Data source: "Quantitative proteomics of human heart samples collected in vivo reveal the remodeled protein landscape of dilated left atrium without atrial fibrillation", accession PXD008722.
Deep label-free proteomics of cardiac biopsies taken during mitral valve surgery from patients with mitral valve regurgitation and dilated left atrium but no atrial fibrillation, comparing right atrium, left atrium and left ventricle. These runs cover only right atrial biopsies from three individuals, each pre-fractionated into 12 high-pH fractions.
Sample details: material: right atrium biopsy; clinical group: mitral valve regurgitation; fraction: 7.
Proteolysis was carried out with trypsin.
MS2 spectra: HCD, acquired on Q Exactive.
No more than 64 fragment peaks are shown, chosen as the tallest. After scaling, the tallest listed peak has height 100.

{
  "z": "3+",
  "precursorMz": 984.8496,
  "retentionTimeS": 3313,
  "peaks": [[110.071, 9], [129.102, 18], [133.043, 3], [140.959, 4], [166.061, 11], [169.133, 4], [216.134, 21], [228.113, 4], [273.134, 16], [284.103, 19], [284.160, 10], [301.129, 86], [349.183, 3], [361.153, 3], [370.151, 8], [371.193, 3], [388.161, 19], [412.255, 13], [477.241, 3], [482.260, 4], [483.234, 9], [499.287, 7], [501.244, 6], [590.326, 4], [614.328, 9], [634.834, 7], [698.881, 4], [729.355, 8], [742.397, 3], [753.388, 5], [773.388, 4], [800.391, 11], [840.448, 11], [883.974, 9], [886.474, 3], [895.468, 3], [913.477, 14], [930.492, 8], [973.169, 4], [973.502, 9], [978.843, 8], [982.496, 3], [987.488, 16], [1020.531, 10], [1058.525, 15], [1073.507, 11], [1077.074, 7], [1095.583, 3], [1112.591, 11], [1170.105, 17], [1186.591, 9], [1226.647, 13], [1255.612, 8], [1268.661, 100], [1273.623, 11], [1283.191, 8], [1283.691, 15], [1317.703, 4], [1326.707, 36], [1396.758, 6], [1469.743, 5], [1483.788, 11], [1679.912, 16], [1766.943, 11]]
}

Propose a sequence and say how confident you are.
YHSLLDALC[Carbamidomethyl]ISPVSKPLAFSYLQSSR (prob. 99%)

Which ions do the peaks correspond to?
| m/z | ion |
|---|---|
| 1268.661 | y11 |
| 301.129 | b2 |
| 1326.707 | y24++ |
| 216.134 | int SK |
| 388.161 | b3 |
| 1170.105 | y21++ |
| 987.488 | y8 |
| 1679.912 | y15 |
| 273.134 | a2 |
| 1283.691 | y23++ isotope |
| 1058.525 | y9 |
| 913.477 | b8 |
| 1226.647 | y22++ |
| 412.255 | int PVSK |
| 1483.788 | y13 |
| 1273.623 | b11 |
| 800.391 | b7 |
| 1073.507 | b9 |
| 1766.943 | y16 |
| 1112.591 | y20++ |
| 1020.531 | y18++ |
| 284.160 | int SPV |
| 614.328 | b5 |
| 1186.591 | b10 |
| 883.974 | y16++ |
| 110.071 | H immonium |
| 483.234 | b4-H2O |
| 1283.191 | y23++ |
| 978.843 | p-H2O+++ |
| 370.151 | b3-H2O |
| 930.492 | y25+++ |
| 729.355 | b6 |
| 1255.612 | b11-H2O |
| 634.834 | y11++ |
| 1077.074 | y19++ |
| 1396.758 | y12 |
| 501.244 | b4 |
| 1469.743 | b13 |
| 753.388 | y6 |
| 698.881 | y12++ |
| 590.326 | y5 |
| 1317.703 | y24-H2O++ |
| 133.043 | C(cam) immonium |
| 477.241 | y4 |
| 371.193 | int SPVS |
| 895.468 | b8-H2O |
| 742.397 | y13++ |
| 361.153 | int C[Carbamidomethyl]IS |
| 349.183 | y3 |